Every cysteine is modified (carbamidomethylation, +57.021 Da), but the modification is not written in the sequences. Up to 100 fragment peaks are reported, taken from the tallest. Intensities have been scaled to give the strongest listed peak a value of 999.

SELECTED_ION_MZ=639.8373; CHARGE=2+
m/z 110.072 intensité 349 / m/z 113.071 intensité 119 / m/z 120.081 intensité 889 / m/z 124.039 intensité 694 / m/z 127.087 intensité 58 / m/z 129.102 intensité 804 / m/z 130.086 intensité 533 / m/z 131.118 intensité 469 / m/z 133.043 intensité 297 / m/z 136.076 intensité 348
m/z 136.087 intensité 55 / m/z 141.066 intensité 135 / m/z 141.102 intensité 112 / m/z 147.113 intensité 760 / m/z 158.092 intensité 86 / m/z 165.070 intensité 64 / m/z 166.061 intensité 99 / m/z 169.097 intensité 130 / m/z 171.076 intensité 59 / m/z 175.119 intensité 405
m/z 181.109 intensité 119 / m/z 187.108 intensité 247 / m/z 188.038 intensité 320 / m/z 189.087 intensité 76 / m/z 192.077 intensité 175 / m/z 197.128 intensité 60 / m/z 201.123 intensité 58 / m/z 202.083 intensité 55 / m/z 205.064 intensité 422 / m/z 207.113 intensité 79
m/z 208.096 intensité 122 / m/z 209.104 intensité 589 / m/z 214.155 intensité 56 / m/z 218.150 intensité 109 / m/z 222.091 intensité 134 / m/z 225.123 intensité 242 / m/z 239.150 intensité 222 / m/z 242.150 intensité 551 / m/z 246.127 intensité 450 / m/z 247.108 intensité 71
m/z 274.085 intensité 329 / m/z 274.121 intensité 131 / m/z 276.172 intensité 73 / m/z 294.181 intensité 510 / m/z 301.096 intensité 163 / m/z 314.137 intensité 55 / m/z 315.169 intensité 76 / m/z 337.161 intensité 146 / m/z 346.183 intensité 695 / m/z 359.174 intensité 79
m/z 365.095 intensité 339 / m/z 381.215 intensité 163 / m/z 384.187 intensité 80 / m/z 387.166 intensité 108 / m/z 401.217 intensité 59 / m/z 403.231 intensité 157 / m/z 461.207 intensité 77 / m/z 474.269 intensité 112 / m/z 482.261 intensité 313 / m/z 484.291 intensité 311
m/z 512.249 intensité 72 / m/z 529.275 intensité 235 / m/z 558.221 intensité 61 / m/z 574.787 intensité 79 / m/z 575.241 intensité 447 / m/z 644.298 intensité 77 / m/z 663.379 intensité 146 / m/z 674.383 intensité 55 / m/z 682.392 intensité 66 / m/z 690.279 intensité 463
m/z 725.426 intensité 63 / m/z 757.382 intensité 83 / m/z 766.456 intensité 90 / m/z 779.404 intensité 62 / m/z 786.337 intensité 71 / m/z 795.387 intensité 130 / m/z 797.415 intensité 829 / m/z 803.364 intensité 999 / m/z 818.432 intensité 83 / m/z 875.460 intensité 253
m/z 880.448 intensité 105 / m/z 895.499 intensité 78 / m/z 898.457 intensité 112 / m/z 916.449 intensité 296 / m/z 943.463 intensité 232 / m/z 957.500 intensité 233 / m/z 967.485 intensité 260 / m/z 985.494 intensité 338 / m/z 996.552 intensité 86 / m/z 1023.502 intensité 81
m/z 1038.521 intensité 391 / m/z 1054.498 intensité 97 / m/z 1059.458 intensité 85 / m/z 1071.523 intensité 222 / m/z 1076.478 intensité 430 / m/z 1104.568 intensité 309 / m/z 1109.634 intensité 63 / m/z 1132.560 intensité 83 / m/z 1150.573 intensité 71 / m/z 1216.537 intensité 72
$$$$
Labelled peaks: [(120.081, "F immonium"), (129.102, "y1-H2O"), (130.086, "y1-NH3"), (147.113, "y1"), (239.150, "b2-NH3"), (276.172, "y2-H2O"), (294.181, "y2"), (314.137, "internal PTD"), (381.215, "y3"), (482.261, "y4"), (484.291, "b4"), (512.249, "y9^2"), (682.392, "b6"), (779.404, "b7-H2O"), (795.387, "y7"), (797.415, "b7"), (880.448, "b8-H2O"), (898.457, "b8"), (957.500, "a9"), (967.485, "b9-H2O"), (985.494, "b9"), (1023.502, "y9"), (1104.568, "a10"), (1132.560, "b10")]
Call: VRVEPTDTSFK (high)
Mods: none
Precursor error: -1.2 ppm
Matched intensity: 32%
Neutral mass: 1277.660 Da

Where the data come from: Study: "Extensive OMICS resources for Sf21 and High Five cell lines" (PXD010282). Species in the dataset: Spodoptera frugiperda and Trichoplusia ni. Protease for the digest: trypsin. The software merged each recognised isotope cluster into one peak at charge 1.